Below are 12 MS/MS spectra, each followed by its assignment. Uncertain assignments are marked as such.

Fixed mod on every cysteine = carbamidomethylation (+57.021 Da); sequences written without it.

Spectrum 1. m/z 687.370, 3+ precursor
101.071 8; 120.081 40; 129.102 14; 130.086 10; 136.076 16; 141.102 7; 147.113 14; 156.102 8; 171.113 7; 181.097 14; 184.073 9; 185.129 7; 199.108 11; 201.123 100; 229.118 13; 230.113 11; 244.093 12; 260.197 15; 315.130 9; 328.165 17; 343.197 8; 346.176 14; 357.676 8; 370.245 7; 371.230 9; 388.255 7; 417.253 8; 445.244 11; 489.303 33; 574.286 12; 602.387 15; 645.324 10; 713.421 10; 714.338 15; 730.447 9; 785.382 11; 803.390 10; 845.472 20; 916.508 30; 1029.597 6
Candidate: DIPTFVEASAIADQITQLK
Posterior probability: 0.99
Not ruled out: none found
Matched intensity: 85%
Neutral mass: 2059.088 Da
Order not fixed by the main ion series: D1-I2, P3-F5, V6-A10
Fragment assignments:
| m/z | ion |
|---|---|
| 147.11 | y1+ |
| 260.20 | y2+ |
| 388.26 | y3+ |
| 489.30 | y4+ |
| 602.39 | y5+ |
| 730.45 | y6+ |
| 845.47 | y7+ |
| 916.51 | y8+ |
| 1029.60 | y9+ |
| 229.12 | b2+ |
| 574.29 | b5+ |
| 129.10 | y1-H2O+ |
| 130.09 | y1-NH3+ |
| 370.25 | y3-H2O+ |
| 371.23 | y3-NH3+ |
| 713.42 | y6-NH3+ |
| 201.12 | a2+ |
| 171.11 | int(PT-CO) |
| 181.10 | int(PT-H2O) |
| 185.13 | int(AI) |
| 199.11 | int(PT) |
| 230.11 | int(TQ) |
| 244.09 | int(DQ) |
| 315.13 | int(ADQ) |
| 328.17 | int(PTF-H2O) |
| 343.20 | int(QIT) |
| 346.18 | int(PTF) |
| 445.24 | int(PTFV) |
| 645.32 | int(PTFVEA) |
| 101.07 | immonium Q |
| 120.08 | immonium F |

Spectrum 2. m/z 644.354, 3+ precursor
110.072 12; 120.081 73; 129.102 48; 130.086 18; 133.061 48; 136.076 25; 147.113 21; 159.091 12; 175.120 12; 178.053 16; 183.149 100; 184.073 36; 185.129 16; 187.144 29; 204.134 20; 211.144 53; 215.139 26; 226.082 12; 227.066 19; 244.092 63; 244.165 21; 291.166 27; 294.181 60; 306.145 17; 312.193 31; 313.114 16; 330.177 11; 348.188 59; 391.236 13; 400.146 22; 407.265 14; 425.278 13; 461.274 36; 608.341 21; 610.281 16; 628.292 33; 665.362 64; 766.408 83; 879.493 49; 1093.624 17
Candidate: DQSSPIPITIITGFLGSGK
Posterior probability: 0.99
Not ruled out: none found
Matched intensity: 82%
Neutral mass: 1930.040 Da
Order not fixed by the main ion series: D1-Q2, S3-I6, P7-I8, T9-I10
Fragment assignments:
| m/z | ion |
|---|---|
| 147.11 | y1+ |
| 204.13 | y2+ |
| 291.17 | y3+ |
| 348.19 | y4+ |
| 461.27 | y5+ |
| 608.34 | y6+ |
| 665.36 | y7+ |
| 766.41 | y8+ |
| 879.49 | y9+ |
| 1093.62 | y11+ |
| 244.09 | b2+ |
| 628.29 | b6+ |
| 129.10 | y1-H2O+ |
| 130.09 | y1-NH3+ |
| 330.18 | y4-H2O+ |
| 226.08 | b2-H2O+ |
| 227.07 | b2-NH3+ |
| 313.11 | b3-H2O+ |
| 400.15 | b4-H2O+ |
| 610.28 | b6-H2O+ |
| 183.15 | int(PI-CO) |
| 187.14 | int(IT-CO) |
| 211.14 | int(PI) |
| 215.14 | int(IT) |
| 294.18 | int(PIT-H2O) |
| 306.15 | int(TGF) |
| 312.19 | int(PIT) |
| 425.28 | int(IPIT) |
| 120.08 | immonium F |

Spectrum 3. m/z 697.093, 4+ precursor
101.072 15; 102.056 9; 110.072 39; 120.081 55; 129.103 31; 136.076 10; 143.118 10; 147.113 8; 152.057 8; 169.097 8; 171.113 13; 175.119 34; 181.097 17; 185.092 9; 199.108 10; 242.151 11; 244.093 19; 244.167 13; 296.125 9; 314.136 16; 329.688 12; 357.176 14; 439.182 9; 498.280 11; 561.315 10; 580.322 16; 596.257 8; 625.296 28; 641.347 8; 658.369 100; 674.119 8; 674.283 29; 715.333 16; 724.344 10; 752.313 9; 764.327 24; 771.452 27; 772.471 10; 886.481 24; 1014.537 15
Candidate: RGS[Phospho]SKPPEDPTDPTLLQDIPSWLR
Posterior probability: 0.50
Not ruled out: RGSS[Phospho]KPPEDPTDPTLLQDIPSWLR, 0.40
Neutral mass: 2784.343 Da
Fragment assignments for the first candidate:
| m/z | ion |
|---|---|
| 175.12 | y1+ |
| 561.32 | y4+ |
| 658.37 | y5+ |
| 329.69 | y5++ |
| 771.45 | y6+ |
| 886.48 | y7+ |
| 1014.54 | y8+ |
| 596.26 | b5+ |
| 674.28 | b12++ |
| 641.35 | y5-NH3+ |
| 498.28 | b5-H3PO4+ |
| 625.30 | b12-H3PO4++ |
| 724.34 | b14-H3PO4++ |
| 764.33 | b14-H2O++ |
| 171.11 | int(PT-CO) |
| 181.10 | int(PT-H2O) |
| 185.09 | int(PS) |
| 199.11 | int(PT) |
| 242.15 | int(LQ) |
| 244.09 | int(QD) |
| 296.13 | int(DPT-H2O) |
| 314.14 | int(DPT) |
| 357.18 | int(LQD) |
| 439.18 | int(PPED) |
| 101.07 | immonium Q |
| 102.06 | immonium E |

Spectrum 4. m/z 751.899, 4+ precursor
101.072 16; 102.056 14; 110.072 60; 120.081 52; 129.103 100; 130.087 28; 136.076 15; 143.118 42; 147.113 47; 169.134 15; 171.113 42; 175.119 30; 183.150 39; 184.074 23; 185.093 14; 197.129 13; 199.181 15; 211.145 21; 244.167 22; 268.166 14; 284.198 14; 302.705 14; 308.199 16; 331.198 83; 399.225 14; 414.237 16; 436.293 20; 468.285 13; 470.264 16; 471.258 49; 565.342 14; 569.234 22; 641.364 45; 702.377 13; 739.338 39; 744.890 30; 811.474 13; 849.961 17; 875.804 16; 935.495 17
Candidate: LGLPPIKEPVEPERSEPINGLGIGT[Phospho]PSK
Posterior probability: 0.90
Not ruled out: none found
Matched intensity: 56%
Neutral mass: 3003.567 Da
Order not fixed by the main ion series: L1-G2, P4-L21, G22-I23, G24-T25, P26-S27
Fragment assignments:
| m/z | ion |
|---|---|
| 147.11 | y1+ |
| 331.20 | y3+ |
| 569.23 | y5+ |
| 739.34 | y7+ |
| 171.11 | b2+ |
| 284.20 | b3+ |
| 129.10 | y1-H2O+ |
| 130.09 | y1-NH3+ |
| 414.24 | y4-H3PO4+ |
| 471.26 | y5-H3PO4+ |
| 641.36 | y7-H3PO4+ |
| 811.47 | y9-H3PO4+ |
| 143.12 | a2+ |
| 268.17 | int(GLP) |
| 308.20 | int(LPP) |
| 436.29 | int(PPIK) |
| 468.29 | int(PIKE) |
| 102.06 | immonium E |

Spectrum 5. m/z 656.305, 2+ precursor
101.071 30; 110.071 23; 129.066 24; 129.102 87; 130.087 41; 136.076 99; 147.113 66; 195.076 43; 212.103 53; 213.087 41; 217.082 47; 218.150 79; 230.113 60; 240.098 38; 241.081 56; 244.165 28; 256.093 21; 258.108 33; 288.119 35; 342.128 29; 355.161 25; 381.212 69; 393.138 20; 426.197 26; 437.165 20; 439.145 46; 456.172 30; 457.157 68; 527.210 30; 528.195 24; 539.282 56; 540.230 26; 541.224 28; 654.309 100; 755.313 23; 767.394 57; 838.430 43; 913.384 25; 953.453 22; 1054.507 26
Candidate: QETDAIDSAYAK
Posterior probability: 0.99
Not ruled out: none found
Matched intensity: 76%
Neutral mass: 1310.595 Da
Order not fixed by the main ion series: Q1-E2, S8-A9
Fragment assignments:
| m/z | ion |
|---|---|
| 147.11 | y1+ |
| 218.15 | y2+ |
| 381.21 | y3+ |
| 539.28 | y5+ |
| 654.31 | y6+ |
| 767.39 | y7+ |
| 838.43 | y8+ |
| 953.45 | y9+ |
| 1054.51 | y10+ |
| 258.11 | b2+ |
| 129.10 | y1-H2O+ |
| 130.09 | y1-NH3+ |
| 240.10 | b2-H2O+ |
| 241.08 | b2-NH3+ |
| 342.13 | b3-NH3+ |
| 456.17 | b4-H2O+ |
| 457.16 | b4-NH3+ |
| 527.21 | b5-H2O+ |
| 528.20 | b5-NH3+ |
| 755.31 | b7-H2O+ |
| 913.38 | b9-H2O+ |
| 101.07 | a1+ |
| 230.11 | a2+ |
| 217.08 | int(TD) |
| 288.12 | int(TDA) |
| 437.17 | int(DSAY) |
| 136.08 | immonium Y |

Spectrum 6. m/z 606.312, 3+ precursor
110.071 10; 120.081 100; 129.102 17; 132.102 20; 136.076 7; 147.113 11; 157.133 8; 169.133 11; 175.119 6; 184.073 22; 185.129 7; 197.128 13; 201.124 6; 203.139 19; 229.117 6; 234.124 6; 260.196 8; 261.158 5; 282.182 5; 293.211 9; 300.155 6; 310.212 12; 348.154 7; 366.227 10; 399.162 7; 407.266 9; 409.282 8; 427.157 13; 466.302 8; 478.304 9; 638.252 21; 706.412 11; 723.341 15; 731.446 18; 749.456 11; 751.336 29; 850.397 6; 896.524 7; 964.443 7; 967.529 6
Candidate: DSSHPNIVNFVEAFLK
Posterior probability: 0.99
Not ruled out: none found
Matched intensity: 60%
Neutral mass: 1815.914 Da
Order not fixed by the main ion series: D1-H4, P5-N6, V11-E12
Fragment assignments:
| m/z | ion |
|---|---|
| 147.11 | y1+ |
| 260.20 | y2+ |
| 407.27 | y3+ |
| 478.30 | y4+ |
| 706.41 | y6+ |
| 967.53 | y8+ |
| 427.16 | b4+ |
| 638.25 | b6+ |
| 751.34 | b7+ |
| 850.40 | b8+ |
| 964.44 | b9+ |
| 129.10 | y1-H2O+ |
| 399.16 | a4+ |
| 723.34 | a7+ |
| 201.12 | int(VE-CO) |
| 229.12 | int(VE) |
| 261.16 | int(FL) |
| 300.16 | int(VEA) |
| 348.15 | int(EAF) |
| 110.07 | immonium H |
| 120.08 | immonium F |

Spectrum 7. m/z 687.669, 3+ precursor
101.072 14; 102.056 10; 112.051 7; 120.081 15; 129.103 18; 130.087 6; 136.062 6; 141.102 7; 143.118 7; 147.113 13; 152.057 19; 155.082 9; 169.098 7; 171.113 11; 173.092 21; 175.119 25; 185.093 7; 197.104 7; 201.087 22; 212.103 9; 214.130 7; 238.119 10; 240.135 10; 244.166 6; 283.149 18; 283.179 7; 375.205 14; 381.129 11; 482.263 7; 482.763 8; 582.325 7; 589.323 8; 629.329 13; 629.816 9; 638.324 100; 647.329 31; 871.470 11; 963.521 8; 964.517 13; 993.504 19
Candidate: AEQEART[Phospho]PVQPTGGLAPMK
Posterior probability: 0.55
Not ruled out: none found
Neutral mass: 2059.985 Da
Fragment assignments:
| m/z | ion |
|---|---|
| 147.11 | y1+ |
| 375.21 | y3+ |
| 871.47 | y9+ |
| 201.09 | b2+ |
| 129.10 | y1-H2O+ |
| 130.09 | y1-NH3+ |
| 589.32 | y12-H2O++ |
| 173.09 | a2+ |
| 101.07 | immonium Q |
| 102.06 | immonium E |

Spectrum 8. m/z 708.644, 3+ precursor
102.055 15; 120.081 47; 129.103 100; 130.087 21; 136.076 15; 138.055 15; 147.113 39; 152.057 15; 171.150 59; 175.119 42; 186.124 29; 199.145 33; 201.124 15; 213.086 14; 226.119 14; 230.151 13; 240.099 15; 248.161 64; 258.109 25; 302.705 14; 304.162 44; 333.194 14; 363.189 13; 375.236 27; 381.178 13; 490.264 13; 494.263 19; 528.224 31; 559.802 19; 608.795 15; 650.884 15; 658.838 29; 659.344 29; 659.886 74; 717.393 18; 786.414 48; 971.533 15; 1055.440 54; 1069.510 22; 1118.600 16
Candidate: S[Phospho]STASSLELIPESHEGDER
Posterior probability: 0.15
Not ruled out: SSTAS[Phospho]SLELIPESHEGDER, 0.15; SSTASS[Phospho]LELIPESHEGDER, 0.10; SS[Phospho]TASSLELIPESHEGDER, 0.10
Neutral mass: 2122.910 Da
Fragment assignments for the first candidate:
| m/z | ion |
|---|---|
| 175.12 | y1+ |
| 304.16 | y2+ |
| 1055.44 | y9+ |
| 528.22 | y9++ |
| 258.11 | b3-H3PO4+ |
| 102.06 | immonium E |

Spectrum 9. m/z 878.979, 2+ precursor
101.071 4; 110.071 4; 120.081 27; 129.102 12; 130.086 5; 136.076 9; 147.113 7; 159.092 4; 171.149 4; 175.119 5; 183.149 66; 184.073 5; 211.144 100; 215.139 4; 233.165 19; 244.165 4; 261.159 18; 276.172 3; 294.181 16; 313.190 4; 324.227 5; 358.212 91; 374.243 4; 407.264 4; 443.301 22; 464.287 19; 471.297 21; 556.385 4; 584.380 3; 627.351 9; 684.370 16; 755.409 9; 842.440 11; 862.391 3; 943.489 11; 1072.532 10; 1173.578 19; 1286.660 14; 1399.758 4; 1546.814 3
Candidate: PLFILTETSAGYGLFK
Posterior probability: 0.99
Not ruled out: none found
Matched intensity: 93%
Neutral mass: 1755.943 Da
Order not fixed by the main ion series: P1-L2
Fragment assignments:
| m/z | ion |
|---|---|
| 147.11 | y1+ |
| 294.18 | y2+ |
| 407.26 | y3+ |
| 464.29 | y4+ |
| 627.35 | y5+ |
| 684.37 | y6+ |
| 755.41 | y7+ |
| 842.44 | y8+ |
| 943.49 | y9+ |
| 1072.53 | y10+ |
| 1173.58 | y11+ |
| 1286.66 | y12+ |
| 1399.76 | y13+ |
| 1546.81 | y14+ |
| 211.14 | b2+ |
| 358.21 | b3+ |
| 471.30 | b4+ |
| 584.38 | b5+ |
| 129.10 | y1-H2O+ |
| 130.09 | y1-NH3+ |
| 276.17 | y2-H2O+ |
| 183.15 | a2+ |
| 443.30 | a4+ |
| 556.39 | a5+ |
| 215.14 | int(LT) |
| 233.17 | int(LF-CO) |
| 261.16 | int(LF) |
| 374.24 | int(LFI) |
| 120.08 | immonium F |
| 136.08 | immonium Y |

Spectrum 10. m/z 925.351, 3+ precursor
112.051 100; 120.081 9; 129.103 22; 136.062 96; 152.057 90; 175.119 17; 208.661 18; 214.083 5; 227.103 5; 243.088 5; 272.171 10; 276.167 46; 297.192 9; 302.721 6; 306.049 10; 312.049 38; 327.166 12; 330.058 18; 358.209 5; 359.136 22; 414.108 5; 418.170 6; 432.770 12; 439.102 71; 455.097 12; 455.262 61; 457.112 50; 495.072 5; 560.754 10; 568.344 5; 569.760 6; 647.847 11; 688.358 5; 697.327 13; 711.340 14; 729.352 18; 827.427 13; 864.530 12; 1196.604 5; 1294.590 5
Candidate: NPGDADNDSDSDDEDS[Phospho]T[Phospho]PAKLPPNK
Posterior probability: 0.20
Not ruled out: NPGDADNDS[Phospho]DSDDEDST[Phospho]PAKLPPNK, 0.10; NPGDADNDSDS[Phospho]DDEDST[Phospho]PAKLPPNK, 0.10; NPGDADNDS[Phospho]DSDDEDS[Phospho]TPAKLPPNK, 0.05
Neutral mass: 2773.031 Da
Fragment assignments for the first candidate:
| m/z | ion |
|---|---|
| 358.21 | y3+ |
| 455.26 | y4+ |
| 568.34 | y5+ |
| 864.53 | y8+ |
| 432.77 | y8++ |
| 129.10 | y1-H2O+ |
| 276.17 | y5-NH3++ |

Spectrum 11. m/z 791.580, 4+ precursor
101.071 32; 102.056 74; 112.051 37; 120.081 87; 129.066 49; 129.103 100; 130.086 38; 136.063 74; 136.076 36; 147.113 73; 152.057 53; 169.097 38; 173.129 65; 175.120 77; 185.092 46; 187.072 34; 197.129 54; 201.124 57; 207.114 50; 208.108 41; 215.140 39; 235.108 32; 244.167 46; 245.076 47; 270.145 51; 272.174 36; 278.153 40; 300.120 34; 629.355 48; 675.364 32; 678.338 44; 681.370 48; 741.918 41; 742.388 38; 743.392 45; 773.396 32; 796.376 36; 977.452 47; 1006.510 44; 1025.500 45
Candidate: AGEDEDTT[Phospho]VPDDASIRSHT[Phospho]PLTDSTASSK
Posterior probability: 0.15
Not ruled out: AGEDEDTT[Phospho]VPDDAS[Phospho]IRSHTPLTDSTASSK, 0.10; AGEDEDT[Phospho]TVPDDASIRSHT[Phospho]PLTDSTASSK, 0.10; AGEDEDTT[Phospho]VPDDASIRS[Phospho]HTPLTDSTASSK, 0.05
Neutral mass: 3162.291 Da
Fragment assignments for the first candidate:
| m/z | ion |
|---|---|
| 147.11 | y1+ |
| 796.38 | y8+ |
| 1006.51 | y10+ |
| 977.45 | y18++ |
| 129.07 | b2+ |
| 129.10 | y1-H2O+ |
| 130.09 | y1-NH3+ |
| 101.07 | a2+ |
| 102.06 | immonium E |

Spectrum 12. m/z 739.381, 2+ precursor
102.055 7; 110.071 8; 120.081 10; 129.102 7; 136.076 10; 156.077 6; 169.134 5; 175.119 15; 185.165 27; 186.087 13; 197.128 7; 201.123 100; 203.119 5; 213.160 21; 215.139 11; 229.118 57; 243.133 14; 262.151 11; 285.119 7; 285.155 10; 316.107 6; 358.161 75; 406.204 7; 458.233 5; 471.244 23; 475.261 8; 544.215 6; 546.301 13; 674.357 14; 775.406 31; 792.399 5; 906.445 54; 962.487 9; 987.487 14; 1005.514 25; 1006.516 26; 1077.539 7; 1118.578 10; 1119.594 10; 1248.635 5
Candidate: VLFMGNEEVQGVR
Posterior probability: 0.75
Not ruled out: ANVMVGISLADSGSR with an M+1 precursor, 0.10
Neutral mass: 1476.747 Da
Fragment assignments for the first candidate:
| m/z | ion |
|---|---|
| 175.12 | y1+ |
| 987.49 | y9+ |
| 213.16 | b2+ |
| 185.17 | a2+ |
| 102.06 | immonium E |
| 120.08 | immonium F |

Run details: In terms of species, the sample is from Neurospora crassa. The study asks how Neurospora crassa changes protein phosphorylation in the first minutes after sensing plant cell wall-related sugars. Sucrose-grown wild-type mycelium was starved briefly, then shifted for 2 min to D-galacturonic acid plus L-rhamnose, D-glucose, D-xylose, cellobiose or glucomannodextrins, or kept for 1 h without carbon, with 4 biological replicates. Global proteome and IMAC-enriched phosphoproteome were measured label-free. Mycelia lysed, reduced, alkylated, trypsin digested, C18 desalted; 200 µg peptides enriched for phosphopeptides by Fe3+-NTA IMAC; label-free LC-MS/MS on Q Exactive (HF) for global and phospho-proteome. Protease for the digest: trypsin.